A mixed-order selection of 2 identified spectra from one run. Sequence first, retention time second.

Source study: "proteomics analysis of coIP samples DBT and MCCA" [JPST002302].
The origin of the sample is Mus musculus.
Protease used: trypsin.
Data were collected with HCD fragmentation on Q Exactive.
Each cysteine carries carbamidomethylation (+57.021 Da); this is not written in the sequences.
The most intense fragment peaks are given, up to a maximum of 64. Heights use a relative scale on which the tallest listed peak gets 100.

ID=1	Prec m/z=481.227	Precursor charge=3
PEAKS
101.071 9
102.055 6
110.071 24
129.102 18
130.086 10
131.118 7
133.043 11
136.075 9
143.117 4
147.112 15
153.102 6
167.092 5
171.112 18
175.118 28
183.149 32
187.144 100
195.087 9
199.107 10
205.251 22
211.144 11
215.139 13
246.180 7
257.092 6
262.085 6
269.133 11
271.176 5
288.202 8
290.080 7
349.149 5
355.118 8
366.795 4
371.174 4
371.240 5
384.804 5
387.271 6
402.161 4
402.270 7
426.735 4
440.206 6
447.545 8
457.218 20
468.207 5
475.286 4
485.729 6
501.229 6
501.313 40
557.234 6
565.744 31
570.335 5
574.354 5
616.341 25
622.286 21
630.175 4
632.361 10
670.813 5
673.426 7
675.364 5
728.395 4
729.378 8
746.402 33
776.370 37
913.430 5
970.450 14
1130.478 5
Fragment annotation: y1 (175.12) | y2 (288.20) | y3 (387.27) | y4 (501.31) | y5 (616.34) | y6 (776.37) | y7 (913.43) | y7++ (457.22) | y8 (970.45) | y8++ (485.73) | y9 (1130.48) | y9++ (565.74) | y10++ (622.29) | y11++ (670.81) | y11+++ (447.55) | b2 (199.11) | y2-NH3 (271.18) | y9-NH3++ (557.23) | a2 (171.11) | internal CGH (355.12) | internal PLC (371.17) | Imm-H (110.07) | Imm-C(cam) (133.04)
Suggested sequence: TPLCGHCN(deam)NVIR, probability 95%
tR = 11.5 min

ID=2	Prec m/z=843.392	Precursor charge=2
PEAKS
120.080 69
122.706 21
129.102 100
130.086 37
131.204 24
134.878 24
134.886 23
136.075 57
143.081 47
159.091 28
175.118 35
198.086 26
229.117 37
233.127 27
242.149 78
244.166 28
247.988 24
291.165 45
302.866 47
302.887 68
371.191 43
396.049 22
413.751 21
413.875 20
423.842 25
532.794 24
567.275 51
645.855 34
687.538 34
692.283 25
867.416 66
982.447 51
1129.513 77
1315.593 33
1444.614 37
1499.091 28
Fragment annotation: y3 (291.17) | y5 (567.28) | y8 (867.42) | y9 (982.45) | y10 (1129.51) | y11 (1315.59) | b2 (143.08) | b3 (242.15) | b4 (371.19) | y1-H2O (129.10) | y1-NH3 (130.09) | internal VE (229.12) | Imm-F (120.08) | Imm-W (159.09)
Suggested sequence: AAVEWFDGKDFQ(deam)GSK, probability 98%
tR = 24.0 min